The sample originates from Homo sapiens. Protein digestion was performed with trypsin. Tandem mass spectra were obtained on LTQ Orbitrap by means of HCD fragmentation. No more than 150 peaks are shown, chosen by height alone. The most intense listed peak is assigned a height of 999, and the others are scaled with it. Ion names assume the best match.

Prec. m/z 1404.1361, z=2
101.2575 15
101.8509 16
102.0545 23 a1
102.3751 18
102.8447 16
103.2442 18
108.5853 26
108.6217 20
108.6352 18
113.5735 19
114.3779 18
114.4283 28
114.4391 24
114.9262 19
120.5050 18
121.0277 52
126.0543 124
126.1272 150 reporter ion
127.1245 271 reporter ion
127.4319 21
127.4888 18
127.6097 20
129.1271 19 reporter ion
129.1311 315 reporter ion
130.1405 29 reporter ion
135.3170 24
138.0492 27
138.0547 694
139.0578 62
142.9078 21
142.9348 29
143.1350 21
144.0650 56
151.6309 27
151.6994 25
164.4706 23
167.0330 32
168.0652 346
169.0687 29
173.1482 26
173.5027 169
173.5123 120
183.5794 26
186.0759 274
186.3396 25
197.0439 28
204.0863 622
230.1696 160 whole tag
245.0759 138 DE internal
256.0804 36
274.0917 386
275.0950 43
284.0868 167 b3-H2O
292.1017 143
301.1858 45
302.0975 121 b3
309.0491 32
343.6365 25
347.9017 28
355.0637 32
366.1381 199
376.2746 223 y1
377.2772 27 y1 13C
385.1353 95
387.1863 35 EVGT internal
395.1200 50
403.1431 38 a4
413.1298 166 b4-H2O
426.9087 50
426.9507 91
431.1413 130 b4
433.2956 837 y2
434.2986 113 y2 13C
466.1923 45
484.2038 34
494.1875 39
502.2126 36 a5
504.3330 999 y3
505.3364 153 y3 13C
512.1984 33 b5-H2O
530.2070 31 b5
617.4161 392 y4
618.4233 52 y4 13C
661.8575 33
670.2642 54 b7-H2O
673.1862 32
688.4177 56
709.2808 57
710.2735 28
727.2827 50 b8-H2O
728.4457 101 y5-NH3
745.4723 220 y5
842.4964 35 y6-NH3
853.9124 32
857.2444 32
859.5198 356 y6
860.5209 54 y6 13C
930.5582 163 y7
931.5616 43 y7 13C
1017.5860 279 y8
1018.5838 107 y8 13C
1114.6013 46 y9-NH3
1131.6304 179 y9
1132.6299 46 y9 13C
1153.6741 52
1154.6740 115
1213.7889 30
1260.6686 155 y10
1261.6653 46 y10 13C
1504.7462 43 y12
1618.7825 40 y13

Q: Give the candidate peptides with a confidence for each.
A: EGDEVGTGITDDNEDENSANQIAGK(tmt) (firm)

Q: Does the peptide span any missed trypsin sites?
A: Missed cleavages: none.

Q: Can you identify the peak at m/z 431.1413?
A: The peak at m/z 431.1413 is the ion b4, which here means the first 4 residues (EGDE), charge 1+.

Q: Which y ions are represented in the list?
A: y1, y2, y3, y4, y5, y6, y7, y8, y9, y10, y12 and y13.